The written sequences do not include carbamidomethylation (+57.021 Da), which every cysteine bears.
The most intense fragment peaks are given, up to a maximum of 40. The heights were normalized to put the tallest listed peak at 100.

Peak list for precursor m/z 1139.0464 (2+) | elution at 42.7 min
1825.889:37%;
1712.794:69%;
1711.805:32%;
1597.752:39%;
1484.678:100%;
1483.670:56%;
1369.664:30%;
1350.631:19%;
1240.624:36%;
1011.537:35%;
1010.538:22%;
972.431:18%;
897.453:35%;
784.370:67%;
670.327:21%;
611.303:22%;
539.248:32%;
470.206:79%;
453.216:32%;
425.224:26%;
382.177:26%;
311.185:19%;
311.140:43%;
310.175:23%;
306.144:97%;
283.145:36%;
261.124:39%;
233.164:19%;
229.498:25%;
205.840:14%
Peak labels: y2+ +YK = 310.175 | y3+ +C = 470.206 | y5+ +SL = 670.327 | y6+ +N = 784.370 | y7+ +I = 897.453 | y8+ +L = 1010.538 | y12+ = 1483.670 | y14+ +DI = 1711.805 | b3+ +AAY = 306.144 | b4+ +F = 453.216 | y10-H2O++ = 611.303 | y11-H2O+ = 1350.631 | int(YF-CO) = 283.145 | int(YF) = 311.140 | int(AYF) = 382.177 | int(YFLD) = 539.248 | y12+ M+1 = 1484.678
Sequence: AAYFLDIDENDLINSLCYK 99%
Calculated mass: 2276.0671 Da | Error: +4.9 ppm | Matched intensity: 65% | Bond coverage: 10 of 18 | Neutral mass: 2276.078 Da | Order taken from the database: A1-Y3, D6-I7, D8-D11, S15-L16, Y18-K19

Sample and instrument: Digestion: trypsin. Fragmentation type: HCD.